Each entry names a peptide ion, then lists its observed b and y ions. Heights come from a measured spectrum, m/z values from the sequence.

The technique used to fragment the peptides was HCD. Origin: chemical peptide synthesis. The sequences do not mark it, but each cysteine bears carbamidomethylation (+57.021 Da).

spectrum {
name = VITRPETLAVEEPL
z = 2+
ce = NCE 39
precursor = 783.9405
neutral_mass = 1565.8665
Ion m/z | Rel. Int. | ion
132.102 | 6 | y1
213.160 | 4 | b2
229.155 | 100 | y2
314.207 | 1 | b3
358.197 | 1 | y3
399.229 | 1 | b7(2+)
455.771 | 2 | b8(2+)
470.309 | 9 | b4
491.290 | 2 | b9(2+)
540.824 | 1 | b10(2+)
696.404 | 5 | b6
797.452 | 7 | b7
910.536 | 8 | b8
981.573 | 23 | b9
1080.641 | 6 | b10
1209.684 | 16 | b11
1338.726 | 9 | b12
}

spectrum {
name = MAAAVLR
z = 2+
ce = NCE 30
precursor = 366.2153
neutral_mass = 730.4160
Ion m/z | Rel. Int. | ion
175.119 | 22 | y1
203.085 | 26 | b2
229.658 | 1 | y4(2+)
274.122 | 8 | b3
288.203 | 7 | y2
387.271 | 14 | y3
458.309 | 35 | y4
529.346 | 100 | y5
600.383 | 92 | y6
}

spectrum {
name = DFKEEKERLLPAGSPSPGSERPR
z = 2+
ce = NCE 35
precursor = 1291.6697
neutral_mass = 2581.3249
Ion m/z | Rel. Int. | ion
175.119 | 29 | y1
272.172 | 100 | y2
391.198 | 6 | b3
428.273 | 48 | y3
520.240 | 22 | b4
644.347 | 5 | y5
649.283 | 12 | b5
760.913 | 7 | y15(2+)
777.378 | 6 | b6
798.422 | 15 | y7
838.963 | 20 | y16(2+)
906.420 | 9 | b7
967.532 | 12 | y18(2+)
982.506 | 14 | y9
1032.053 | 9 | y19(2+)
1062.521 | 14 | b8
1288.690 | 7 | b10
}

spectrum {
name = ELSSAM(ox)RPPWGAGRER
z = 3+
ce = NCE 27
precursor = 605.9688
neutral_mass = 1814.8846
Ion m/z | Rel. Int. | ion
175.119 | 9 | y1
243.134 | 9 | b2
323.175 | 1 | y6(2+)
444.716 | 1 | b8(2+)
513.267 | 7 | y9(2+)
591.318 | 2 | y10(2+)
645.343 | 2 | y6
664.836 | 4 | y11(2+)
700.354 | 100 | y12(2+)
743.870 | 10 | y13(2+)
787.386 | 40 | y14(2+)
821.394 | 5 | b15(2+)
843.928 | 2 | y15(2+)
928.475 | 2 | y8
}

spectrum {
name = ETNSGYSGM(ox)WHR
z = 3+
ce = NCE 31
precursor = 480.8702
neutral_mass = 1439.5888
Ion m/z | Rel. Int. | ion
175.119 | 62 | y1
231.098 | 16 | b2
312.178 | 45 | y2
323.150 | 8 | y4(2+)
351.661 | 27 | y5(2+)
395.177 | 100 | y6(2+)
432.173 | 4 | b4
476.708 | 39 | y7(2+)
498.257 | 55 | y3
505.219 | 54 | y8(2+)
548.735 | 48 | y9(2+)
605.757 | 15 | y10(2+)
645.293 | 9 | y4
702.314 | 44 | y5
789.346 | 83 | y6
952.409 | 11 | y7
1009.431 | 10 | y8
1096.463 | 4 | y9
}

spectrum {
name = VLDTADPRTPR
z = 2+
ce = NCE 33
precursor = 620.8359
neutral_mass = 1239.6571
Ion m/z | Rel. Int. | ion
175.119 | 2 | y1
213.160 | 2 | b2
272.172 | 2 | y2
313.690 | 100 | y5(2+)
328.187 | 2 | b3
371.204 | 1 | y6(2+)
373.219 | 1 | y3
406.722 | 1 | y7(2+)
429.234 | 1 | b4
457.246 | 11 | y8(2+)
500.271 | 1 | b5
514.760 | 2 | y9(2+)
571.302 | 2 | y10(2+)
615.298 | 4 | b6
626.373 | 13 | y5
741.400 | 1 | y6
812.437 | 1 | y7
868.452 | 1 | b8
913.485 | 1 | y8
969.500 | 1 | b9
1028.512 | 1 | y9
}

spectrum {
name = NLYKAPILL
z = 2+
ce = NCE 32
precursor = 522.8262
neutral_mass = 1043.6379
Ion m/z | Rel. Int. | ion
132.102 | 91 | y1
228.134 | 65 | b2
245.186 | 100 | y2
295.668 | 1 | b5(2+)
344.195 | 49 | b6(2+)
358.270 | 1 | y3
391.198 | 50 | b3
400.737 | 4 | b7(2+)
455.323 | 57 | y4
519.293 | 13 | b4
526.360 | 20 | y5
590.330 | 76 | b5
654.455 | 17 | y6
687.382 | 27 | b6
800.466 | 99 | b7
817.518 | 51 | y7
913.551 | 14 | b8
930.602 | 1 | y8
}

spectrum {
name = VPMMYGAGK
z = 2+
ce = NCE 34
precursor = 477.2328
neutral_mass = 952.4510
Ion m/z | Rel. Int. | ion
147.113 | 10 | y1
197.128 | 12 | b2
204.134 | 17 | y2
275.171 | 10 | y3
328.169 | 2 | b3
332.193 | 30 | y4
379.172 | 1 | y7(2+)
427.699 | 100 | y8(2+)
495.256 | 41 | y5
626.297 | 84 | y6
757.337 | 87 | y7
854.390 | 33 | y8
}